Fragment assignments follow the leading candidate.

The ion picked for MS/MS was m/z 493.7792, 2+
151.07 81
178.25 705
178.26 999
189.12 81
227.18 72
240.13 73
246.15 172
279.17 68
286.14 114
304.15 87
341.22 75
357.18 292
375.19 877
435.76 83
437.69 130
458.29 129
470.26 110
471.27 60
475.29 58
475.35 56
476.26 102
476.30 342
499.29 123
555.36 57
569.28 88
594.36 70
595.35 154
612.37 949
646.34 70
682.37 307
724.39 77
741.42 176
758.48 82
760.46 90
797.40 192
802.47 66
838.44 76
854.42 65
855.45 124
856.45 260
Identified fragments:
227.18,b2
246.15,y2
341.22,b3
357.18,y3-H2O
375.19,y3
470.26,y4-H2O
499.29,b5
594.36,b6-H2O
595.35,b6-NH3
612.37,b6
646.34,y6
724.39,b7-NH3
741.42,b7
838.44,b8-NH3
855.45,b8
856.45,y8-NH3
Match: ILNSAIENL (confident, 99%)
Error: -0.6 ppm; Share of listed intensity explained: 47%; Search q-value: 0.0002; Source protein: Amyloid beta precursor protein binding family B member 2 (APBB2, Q92870); Measured neutral mass: 985.544 Da; Residues whose order the peaks leave open: S4-A5

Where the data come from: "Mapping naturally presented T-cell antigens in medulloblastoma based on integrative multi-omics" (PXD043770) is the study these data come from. Source organism: Homo sapiens. Sample details: material: brain tumor tissue; clinical group: medulloblastoma; extract: HLA class I immunoprecipitation (W6/32). No protease was used to prepare these peptides. Tandem mass spectra were obtained on Orbitrap Fusion Lumos by means of CID fragmentation.